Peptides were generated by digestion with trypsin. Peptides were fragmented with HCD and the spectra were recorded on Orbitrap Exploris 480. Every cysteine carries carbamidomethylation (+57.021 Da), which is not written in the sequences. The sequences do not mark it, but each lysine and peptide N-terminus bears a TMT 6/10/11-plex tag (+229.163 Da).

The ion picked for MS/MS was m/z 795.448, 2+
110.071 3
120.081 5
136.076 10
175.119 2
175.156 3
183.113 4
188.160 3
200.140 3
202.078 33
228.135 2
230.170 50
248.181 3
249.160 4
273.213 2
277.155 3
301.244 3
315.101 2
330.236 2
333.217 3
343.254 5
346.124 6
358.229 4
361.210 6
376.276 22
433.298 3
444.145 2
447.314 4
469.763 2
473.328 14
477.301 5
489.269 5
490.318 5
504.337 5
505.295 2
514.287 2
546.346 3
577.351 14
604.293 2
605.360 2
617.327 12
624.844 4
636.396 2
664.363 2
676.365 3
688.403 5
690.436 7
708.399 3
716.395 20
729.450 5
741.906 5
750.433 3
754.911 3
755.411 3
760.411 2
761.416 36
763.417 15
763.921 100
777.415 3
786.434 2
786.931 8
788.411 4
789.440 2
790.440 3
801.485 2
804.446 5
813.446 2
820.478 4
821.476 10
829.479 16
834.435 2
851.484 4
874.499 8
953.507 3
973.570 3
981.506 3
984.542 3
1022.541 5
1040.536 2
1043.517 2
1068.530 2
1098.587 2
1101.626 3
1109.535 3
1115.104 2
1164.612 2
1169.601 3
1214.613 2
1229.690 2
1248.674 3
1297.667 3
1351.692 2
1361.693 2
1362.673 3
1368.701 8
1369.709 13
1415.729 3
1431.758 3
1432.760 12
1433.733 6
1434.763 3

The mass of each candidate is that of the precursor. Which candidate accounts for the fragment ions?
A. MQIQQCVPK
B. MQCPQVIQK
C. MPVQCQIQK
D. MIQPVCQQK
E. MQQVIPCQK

Answer: E, MQQVIPCQK.

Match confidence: very high
Ion assignments:
- 230.170: whole tag
- 761.416: y4
- 376.276: y1
- 716.395: b4
- 829.479: b5
- 617.327: b3
- 786.931: p-NH3^2
- 874.499: y5
- 361.210: b1
- 489.269: b2
- 504.337: y2
- 688.403: a4
- 973.570: y6
- 333.217: a1
- 1101.626: y7
- 801.485: a5
- 1214.613: b8
- 1229.690: y8
- 664.363: y3